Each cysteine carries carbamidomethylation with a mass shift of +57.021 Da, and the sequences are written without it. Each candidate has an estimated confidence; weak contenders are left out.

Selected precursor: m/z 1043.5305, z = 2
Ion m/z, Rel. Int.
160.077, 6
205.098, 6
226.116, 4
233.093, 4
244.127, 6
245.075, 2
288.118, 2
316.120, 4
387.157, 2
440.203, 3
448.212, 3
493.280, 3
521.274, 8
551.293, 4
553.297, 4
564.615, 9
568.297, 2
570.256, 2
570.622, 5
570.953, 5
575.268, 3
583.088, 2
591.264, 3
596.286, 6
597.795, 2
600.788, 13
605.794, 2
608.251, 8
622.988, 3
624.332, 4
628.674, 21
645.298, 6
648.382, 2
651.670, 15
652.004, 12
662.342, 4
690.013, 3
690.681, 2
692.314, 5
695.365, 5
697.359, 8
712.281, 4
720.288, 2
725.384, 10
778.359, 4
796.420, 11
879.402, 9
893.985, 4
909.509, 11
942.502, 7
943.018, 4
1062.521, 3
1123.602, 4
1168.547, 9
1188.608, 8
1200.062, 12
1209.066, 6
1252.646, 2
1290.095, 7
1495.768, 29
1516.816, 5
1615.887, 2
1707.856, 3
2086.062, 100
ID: DSPGNVSLKPLVTGICGTDR
Certainty: good
Elemental formula: C87H148N26O31S
Calculated monoisotopic mass: 2085.0525 Da
Precursor mass error: -2.9 ppm
Share of listed intensity explained: 32%
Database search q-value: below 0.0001
From protein: Glucose 1-dehydrogenase (CSP5_0708, A0A1N5TVS6)
Residues: 25-44
Neutral mass: 2085.046 Da
Order not fixed by the main ion series: D1-S2, G4-N5, S7-K9, P10-V12, G14-I15, G17-R20
Ions assigned:
448.212 → y(4)
570.256 → b(6)
608.251 → y(5)
778.359 → y(7)
879.402 → y(8)
893.985 → y(17)(2+)
942.502 → y(18)(2+)
1188.608 → y(11)
1516.816 → y(14)
1615.887 → y(15)
2086.062 → precursor

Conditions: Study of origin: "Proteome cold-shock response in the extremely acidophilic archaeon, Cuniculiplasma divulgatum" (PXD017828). Sample from Cuniculiplasma divulgatum. Sample conditions: strain: S5 (JCM 30642T); material: cells; medium: modified DSMZ medium 88. Digestion: trypsin.